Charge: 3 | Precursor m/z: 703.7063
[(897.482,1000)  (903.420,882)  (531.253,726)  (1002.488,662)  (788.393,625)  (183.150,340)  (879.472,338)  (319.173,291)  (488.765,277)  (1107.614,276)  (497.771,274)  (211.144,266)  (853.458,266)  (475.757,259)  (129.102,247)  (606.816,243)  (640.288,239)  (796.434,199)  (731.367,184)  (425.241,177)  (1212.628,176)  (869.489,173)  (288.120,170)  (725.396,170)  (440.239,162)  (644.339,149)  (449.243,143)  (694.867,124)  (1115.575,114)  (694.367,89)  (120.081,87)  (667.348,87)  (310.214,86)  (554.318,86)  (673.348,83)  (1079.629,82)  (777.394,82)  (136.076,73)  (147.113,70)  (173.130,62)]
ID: IGRPVSDATPIVDGSLPDGSR [0.99]
Monoisotopic mass: 2108.0862 Da
Precursor error: +5.2 ppm
Backbone bonds with an ion: 11 of 20
From protein: Flagella accessory protein I (flaI, Q6LWN4)
Protein's organism: Methanococcus maripaludis
Order taken from the database: I1-D7, P17-D18, G19-R21
Peak annotations: {"897.482": "b9", "903.420": "y9", "531.253": "y5", "1002.488": "y10", "788.393": "y8", "183.150": "internal PI-28", "879.472": "b9-18", "319.173": "y3", "488.765": "b10-18^2", "1107.614": "b11", "497.771": "b10^2", "211.144": "internal PI", "606.816": "y12^2", "796.434": "b8", "731.367": "y7", "425.241": "internal PIVD", "1212.628": "y12", "869.489": "a9", "288.120": "internal DAT", "725.396": "b7", "440.239": "b9-18^2", "644.339": "y6", "449.243": "b9^2", "1115.575": "y11", "310.214": "internal PIV", "554.318": "b11^2", "1079.629": "a11"}

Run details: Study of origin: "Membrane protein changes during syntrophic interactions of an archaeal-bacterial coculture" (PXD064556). Species listed for the study: Nitratidesulfovibrio vulgaris str. Hildenborough and Methanococcus maripaludis S2. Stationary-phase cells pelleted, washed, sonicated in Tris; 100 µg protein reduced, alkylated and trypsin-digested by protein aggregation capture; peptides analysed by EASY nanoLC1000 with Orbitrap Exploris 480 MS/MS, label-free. Sample conditions: treatment: monoculture; material: whole cells; medium: CCMA medium, anaerobic, 37 °C; time: stationary phase. Peptides were produced with trypsin as the protease. Fragment spectra were generated by HCD and measured on Orbitrap Exploris 480.